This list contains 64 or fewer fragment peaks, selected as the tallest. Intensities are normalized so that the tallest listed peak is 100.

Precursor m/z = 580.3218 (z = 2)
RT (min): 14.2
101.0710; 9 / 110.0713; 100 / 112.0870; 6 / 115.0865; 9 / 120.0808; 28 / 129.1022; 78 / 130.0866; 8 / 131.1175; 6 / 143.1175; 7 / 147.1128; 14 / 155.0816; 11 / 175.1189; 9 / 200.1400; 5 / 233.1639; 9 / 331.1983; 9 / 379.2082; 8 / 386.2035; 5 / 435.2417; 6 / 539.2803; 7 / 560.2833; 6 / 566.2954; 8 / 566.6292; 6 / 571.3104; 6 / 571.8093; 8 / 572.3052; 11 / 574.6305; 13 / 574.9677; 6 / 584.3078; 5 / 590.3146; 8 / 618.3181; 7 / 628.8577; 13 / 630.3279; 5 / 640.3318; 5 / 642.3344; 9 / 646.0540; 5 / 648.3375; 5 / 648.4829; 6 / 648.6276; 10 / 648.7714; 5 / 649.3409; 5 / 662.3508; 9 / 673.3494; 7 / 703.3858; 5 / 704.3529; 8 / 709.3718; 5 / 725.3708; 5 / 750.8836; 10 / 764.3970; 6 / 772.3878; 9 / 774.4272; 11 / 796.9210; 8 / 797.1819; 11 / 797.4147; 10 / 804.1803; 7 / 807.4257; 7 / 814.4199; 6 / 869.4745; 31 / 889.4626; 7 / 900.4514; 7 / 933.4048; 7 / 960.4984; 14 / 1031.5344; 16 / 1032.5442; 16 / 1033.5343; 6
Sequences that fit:
1. KAADALSDQLK | high, 99%
Calculated monoisotopic mass: 1158.6245 Da | Matched intensity: 34% | Source protein: Thioredoxin domain (Amuc_0147, B2ULU7) | Taxon: Akkermansia muciniphila | Precursor neutral mass: 1158.629 Da | Cleavage: one end was not made by the enzyme
Assignments:
- 147.1128: y1
- 590.3146: y5
- 774.4272: y7
- 889.4626: y8
- 960.4984: y9
- 1031.5344: y10
- 200.1400: b2
- 386.2035: b4
- 772.3878: b8
- 900.4514: b9
- 129.1022: y1-H2O
- 130.0866: y1-NH3
- 572.3052: y5-H2O
- 379.2082: y7-NH3 2+
- 640.3318: b7-NH3
- 571.3104: precursor-H2O 2+
- 571.8093: precursor-NH3 2+
- 101.0710: Imm-Q
- 1032.5442: y10 13C

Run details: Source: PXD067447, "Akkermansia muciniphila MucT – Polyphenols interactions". The sample is from Akkermansia muciniphila ATCC BAA-835. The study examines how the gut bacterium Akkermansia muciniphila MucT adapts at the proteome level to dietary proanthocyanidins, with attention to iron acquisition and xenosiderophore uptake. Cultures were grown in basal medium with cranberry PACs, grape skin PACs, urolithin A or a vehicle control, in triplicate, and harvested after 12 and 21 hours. Conditions of this sample: strain: MucT (ATCC BAA-835); material: cells; medium: basal medium; treatment: vehicle control; time: 21 h. Digest: trypsin. Spectra were acquired by HCD fragmentation; the instrument was Orbitrap Exploris 480.